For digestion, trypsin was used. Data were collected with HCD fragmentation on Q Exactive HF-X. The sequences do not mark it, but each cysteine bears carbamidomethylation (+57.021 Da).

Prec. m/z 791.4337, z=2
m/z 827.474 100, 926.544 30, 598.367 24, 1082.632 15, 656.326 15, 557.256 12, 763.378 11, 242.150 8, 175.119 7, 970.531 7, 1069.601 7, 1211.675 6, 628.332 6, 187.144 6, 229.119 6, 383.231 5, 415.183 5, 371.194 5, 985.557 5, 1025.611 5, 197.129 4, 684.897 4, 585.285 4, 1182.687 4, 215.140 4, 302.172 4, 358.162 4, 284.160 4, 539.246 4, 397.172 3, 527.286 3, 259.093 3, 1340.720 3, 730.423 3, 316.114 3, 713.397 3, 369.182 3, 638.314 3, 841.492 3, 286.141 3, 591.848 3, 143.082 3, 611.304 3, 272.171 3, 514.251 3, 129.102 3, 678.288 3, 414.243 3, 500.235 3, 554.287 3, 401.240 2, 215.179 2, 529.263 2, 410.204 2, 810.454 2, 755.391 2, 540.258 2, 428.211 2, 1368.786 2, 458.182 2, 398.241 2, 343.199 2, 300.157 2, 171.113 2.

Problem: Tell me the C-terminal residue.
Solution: Arginine, written R.

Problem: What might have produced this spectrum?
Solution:
- AAVEEGVVPGGGTALVR [99%]

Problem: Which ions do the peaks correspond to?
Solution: 827.474: y9, 926.544: y10, 598.367: y6-H2O, 1082.632: y12, 656.326: b7, 557.256: b6, 242.150: b3, 175.119: y1, 1211.675: y13, 628.332: a7, 229.119: int(VE), 415.183: int(VEEG), 371.194: b4, 1025.611: y11, 197.129: int(VP), 358.162: int(VEE), 539.246: b6-H2O, 259.093: int(EE), 1340.720: y14, 730.423: y8, 316.114: int(EEG), 713.397: y8-NH3, 638.314: b7-H2O, 286.141: int(EGV), 143.082: b2, 414.243: y9++, 500.235: b5, 529.263: a6, 810.454: y9-NH3, 755.391: b8, 343.199: a4, 300.157: int(AVE), 171.113: int(AV)
Probably mixed in: TISVLVEKDPGGLVR (2+, m/z 791.96): 215.140: b2, 302.172: b3, 401.240: b4, 841.492: y8, 970.531: y9, 985.557: b9, 1069.601: y10, 1182.687: y11, 1368.786: y13